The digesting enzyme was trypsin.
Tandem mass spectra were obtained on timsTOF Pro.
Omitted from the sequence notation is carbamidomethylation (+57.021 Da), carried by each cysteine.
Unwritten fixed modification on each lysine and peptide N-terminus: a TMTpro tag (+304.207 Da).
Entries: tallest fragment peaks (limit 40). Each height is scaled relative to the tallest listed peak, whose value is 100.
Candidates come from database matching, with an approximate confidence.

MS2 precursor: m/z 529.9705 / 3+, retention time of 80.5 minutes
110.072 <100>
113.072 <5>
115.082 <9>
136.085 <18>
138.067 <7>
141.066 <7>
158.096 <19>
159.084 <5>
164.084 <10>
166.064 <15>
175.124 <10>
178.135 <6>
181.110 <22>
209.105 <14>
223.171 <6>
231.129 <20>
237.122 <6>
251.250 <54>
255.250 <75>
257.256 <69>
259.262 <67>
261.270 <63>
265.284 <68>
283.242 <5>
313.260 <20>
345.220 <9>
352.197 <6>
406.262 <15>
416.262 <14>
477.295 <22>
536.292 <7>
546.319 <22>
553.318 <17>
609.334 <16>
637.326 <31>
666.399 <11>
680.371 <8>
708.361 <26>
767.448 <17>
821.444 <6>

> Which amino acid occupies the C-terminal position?
Arginine [R].

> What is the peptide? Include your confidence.
TACALTIHAIGR, almost certain, 99%

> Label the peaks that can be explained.
ion	m/z
imm H	110.072
y3	345.220
int. TIH	352.197
b1	406.262
y4	416.262
b2	477.295
y5-NH3	536.292
y5	553.318
a3	609.334
b3	637.326
y6	666.399
a4	680.371
b4	708.361
y7	767.448
b5	821.444

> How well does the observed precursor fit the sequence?
Since the calculated m/z is 529.9702, the error works out to +0.6 ppm.

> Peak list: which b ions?
b1, b2, b3, b4 and b5.